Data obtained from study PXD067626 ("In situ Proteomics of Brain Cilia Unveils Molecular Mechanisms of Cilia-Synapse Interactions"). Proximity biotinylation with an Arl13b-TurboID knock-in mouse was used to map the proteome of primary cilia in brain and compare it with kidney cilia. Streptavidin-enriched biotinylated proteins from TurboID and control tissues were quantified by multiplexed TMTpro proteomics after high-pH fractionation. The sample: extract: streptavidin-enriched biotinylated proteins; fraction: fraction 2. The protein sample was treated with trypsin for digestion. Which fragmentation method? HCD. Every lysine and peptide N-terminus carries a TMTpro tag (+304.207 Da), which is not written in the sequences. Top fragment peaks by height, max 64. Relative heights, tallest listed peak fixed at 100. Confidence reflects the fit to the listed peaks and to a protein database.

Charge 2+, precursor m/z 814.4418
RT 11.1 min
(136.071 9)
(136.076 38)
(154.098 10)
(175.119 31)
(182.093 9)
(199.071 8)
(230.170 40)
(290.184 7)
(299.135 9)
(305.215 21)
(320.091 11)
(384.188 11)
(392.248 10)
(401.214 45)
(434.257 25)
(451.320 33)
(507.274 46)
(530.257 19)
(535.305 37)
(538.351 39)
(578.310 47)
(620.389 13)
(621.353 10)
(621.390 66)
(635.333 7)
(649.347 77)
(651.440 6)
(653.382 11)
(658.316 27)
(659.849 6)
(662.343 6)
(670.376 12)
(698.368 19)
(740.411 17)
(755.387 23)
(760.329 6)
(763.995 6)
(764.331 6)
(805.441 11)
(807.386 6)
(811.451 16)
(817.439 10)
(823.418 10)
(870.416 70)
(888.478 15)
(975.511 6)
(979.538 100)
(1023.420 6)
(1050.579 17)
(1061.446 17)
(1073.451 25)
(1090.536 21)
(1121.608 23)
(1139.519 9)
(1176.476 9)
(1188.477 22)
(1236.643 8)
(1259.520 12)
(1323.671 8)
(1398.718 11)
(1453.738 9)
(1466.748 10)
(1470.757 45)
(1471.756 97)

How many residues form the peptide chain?
Length: 11 residues.

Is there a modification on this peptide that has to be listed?
None to report.

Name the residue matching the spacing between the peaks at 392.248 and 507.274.
The residue mass of aspartate (D) is 115.027, which matches the gap of 115.026.

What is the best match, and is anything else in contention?
SDAAPAASDSK (prob. 99%)

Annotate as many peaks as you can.
305.215 is whole tag, 392.248 is b1, 451.320 is y1, 507.274 is b2, 538.351 is y2, 578.310 is b3, 621.353 is a4, 649.347 is b4, 653.382 is y3, 740.411 is y4, 805.441 is precursor-H2O++, 811.451 is y5, 817.439 is b6, 888.478 is b7, 975.511 is b8, 979.538 is y7, 1050.579 is y8, 1090.536 is b9, 1121.608 is y9, 1236.643 is y10

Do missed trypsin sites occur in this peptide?
There are none.

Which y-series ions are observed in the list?
y1, y2, y3, y4, y5, y7, y8, y9 and y10.

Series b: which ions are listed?
b1, b2, b3, b4, b6, b7, b8 and b9.

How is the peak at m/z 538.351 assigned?
What appears at m/z 538.351 is y2, namely the last 2 residues (SK), charge 1+.